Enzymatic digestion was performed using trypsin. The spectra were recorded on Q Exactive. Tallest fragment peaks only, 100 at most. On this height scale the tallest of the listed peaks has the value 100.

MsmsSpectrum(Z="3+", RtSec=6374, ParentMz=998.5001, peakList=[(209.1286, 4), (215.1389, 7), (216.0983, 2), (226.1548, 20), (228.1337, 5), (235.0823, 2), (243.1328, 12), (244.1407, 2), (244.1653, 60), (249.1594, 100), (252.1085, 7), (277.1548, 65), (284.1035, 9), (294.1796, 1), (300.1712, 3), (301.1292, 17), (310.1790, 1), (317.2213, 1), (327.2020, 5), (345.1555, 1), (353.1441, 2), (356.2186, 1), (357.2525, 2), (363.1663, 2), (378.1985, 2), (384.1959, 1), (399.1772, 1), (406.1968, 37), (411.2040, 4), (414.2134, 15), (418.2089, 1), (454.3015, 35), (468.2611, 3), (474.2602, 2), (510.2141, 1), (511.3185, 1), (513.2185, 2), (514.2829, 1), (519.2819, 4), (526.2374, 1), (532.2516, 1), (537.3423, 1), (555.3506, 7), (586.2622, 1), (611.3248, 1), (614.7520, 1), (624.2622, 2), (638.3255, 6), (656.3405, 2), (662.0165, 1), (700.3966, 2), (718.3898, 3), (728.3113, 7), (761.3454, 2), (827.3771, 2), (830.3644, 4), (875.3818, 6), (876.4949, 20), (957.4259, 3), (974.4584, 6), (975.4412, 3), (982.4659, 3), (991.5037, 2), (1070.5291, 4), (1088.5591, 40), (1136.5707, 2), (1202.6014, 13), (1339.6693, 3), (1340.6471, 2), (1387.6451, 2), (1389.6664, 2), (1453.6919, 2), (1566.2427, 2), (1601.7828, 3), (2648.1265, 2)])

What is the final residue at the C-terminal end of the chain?
That is lysine (K).

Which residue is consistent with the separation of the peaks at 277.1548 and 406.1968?
They sit 129.0420 apart, and that matches glutamate (E) (residue mass 129.0426).

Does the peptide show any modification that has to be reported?
No, none to report.

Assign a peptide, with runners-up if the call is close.
YLEIWNLVFSQFNHNPDGTYTPLPK 99%

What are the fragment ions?
LE-CO internal 215.1389, SQ internal 216.0983, y2-H2O 226.1548, NL internal 228.1337, LE internal 243.1328, y2 244.1653, a2 249.1594, NH internal 252.1085, b2 277.1548, IW internal 300.1712, WN internal 301.1292, NLV internal 327.2020, FSQ-H2O internal 345.1555, LEI internal 356.2186, y3 357.2525, FSQ internal 363.1663, a3 378.1985, FNH internal 399.1772, b3 406.1968, IWN internal 414.2134, y4 454.3015, FNHN internal 513.2185, b4 519.2819, y5-H2O 537.3423, y5 555.3506, y6-H2O 700.3966, y9 991.5037, y10 1088.5591, y11 1202.6014, y12 1339.6693, y13 1453.6919

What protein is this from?
Alanine--tRNA ligase (alaS, A0A0B6ATM3), residues 198 to 222.